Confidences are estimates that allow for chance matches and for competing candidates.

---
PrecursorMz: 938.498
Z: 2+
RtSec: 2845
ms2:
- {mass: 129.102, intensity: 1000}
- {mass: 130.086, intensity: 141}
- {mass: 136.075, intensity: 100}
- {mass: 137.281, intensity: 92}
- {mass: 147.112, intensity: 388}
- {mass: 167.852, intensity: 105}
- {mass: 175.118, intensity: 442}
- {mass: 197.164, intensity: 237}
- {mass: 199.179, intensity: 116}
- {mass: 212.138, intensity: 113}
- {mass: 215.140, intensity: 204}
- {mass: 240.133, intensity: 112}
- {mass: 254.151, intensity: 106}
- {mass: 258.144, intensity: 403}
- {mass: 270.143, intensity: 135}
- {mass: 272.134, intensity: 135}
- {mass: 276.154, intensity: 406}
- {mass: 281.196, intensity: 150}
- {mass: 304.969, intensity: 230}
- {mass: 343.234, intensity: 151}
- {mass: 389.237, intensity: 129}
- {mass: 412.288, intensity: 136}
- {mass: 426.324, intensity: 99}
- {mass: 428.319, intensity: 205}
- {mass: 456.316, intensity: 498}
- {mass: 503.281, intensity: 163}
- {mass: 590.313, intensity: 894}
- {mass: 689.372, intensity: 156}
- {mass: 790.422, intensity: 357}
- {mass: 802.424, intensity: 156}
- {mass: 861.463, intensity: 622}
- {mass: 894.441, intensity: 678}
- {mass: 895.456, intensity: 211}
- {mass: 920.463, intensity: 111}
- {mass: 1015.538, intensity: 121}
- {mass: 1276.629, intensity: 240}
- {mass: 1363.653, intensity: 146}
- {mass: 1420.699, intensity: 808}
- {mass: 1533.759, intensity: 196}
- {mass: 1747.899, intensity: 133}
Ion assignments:
147.112: y1 +K
276.154: y2 +E
389.237: y3 +I
503.281: y4 +N
590.313: y5 +S
689.372: y6 +V
790.422: y7 +T
861.463: y8 +A
1276.629: y12
1363.653: y13 +S
1420.699: y14 +G
1533.759: y15 +L
1747.899: y17 +TL
343.234: b3 +KTL
456.316: b4 +L
802.424: b8
1015.538: b10 +NV
129.102: y1-H2O
130.086: y1-NH3
258.144: y2-H2O
212.138: b2-H2O
428.319: a4
215.140: internal TL
Candidate: KTLLGSSDNVATVSNIEK
How sure: very high
Mods: none; Chemical formula: C79H138N22O30; Bonds covered: 14 of 17; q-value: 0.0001; Taxon: Mus musculus; Precursor neutral mass: 1874.981 Da

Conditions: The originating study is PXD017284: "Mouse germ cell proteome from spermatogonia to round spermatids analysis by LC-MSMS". The sample was obtained from Mus musculus. Recorded for this sample: material: male germ cells; fraction: fraction 2. Digestion of the proteins employed trypsin. Instrument = Q Exactive HF; fragmentation = HCD.